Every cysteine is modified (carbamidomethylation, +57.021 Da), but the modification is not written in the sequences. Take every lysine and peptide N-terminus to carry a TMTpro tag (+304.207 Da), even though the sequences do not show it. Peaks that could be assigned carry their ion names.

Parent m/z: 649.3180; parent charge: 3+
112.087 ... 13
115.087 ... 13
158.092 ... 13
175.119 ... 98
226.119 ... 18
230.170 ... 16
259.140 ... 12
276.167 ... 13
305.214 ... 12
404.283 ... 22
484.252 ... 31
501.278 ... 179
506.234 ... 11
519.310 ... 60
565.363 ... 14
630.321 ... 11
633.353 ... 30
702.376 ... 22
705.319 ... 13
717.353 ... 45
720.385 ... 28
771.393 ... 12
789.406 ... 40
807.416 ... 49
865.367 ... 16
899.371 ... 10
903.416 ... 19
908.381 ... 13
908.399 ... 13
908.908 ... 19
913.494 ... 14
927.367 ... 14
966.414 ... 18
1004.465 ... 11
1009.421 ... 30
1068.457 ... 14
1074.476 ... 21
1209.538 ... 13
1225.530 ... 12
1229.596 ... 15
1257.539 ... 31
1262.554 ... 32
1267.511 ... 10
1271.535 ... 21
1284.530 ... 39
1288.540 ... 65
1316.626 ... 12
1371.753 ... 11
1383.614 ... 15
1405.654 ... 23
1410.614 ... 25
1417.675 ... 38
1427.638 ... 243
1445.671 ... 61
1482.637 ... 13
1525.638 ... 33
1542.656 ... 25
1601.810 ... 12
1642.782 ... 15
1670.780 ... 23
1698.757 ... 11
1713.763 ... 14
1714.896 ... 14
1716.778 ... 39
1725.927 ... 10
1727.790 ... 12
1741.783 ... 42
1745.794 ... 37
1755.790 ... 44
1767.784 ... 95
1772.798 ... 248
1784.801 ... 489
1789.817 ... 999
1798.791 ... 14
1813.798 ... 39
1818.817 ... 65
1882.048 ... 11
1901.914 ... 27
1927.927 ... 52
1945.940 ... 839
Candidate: not identified

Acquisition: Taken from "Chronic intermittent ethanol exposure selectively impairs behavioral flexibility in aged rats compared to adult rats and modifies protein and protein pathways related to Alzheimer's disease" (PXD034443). Material from Rattus norvegicus was analysed. Enzyme: trypsin. Instrument for these spectra: Q Exactive HF.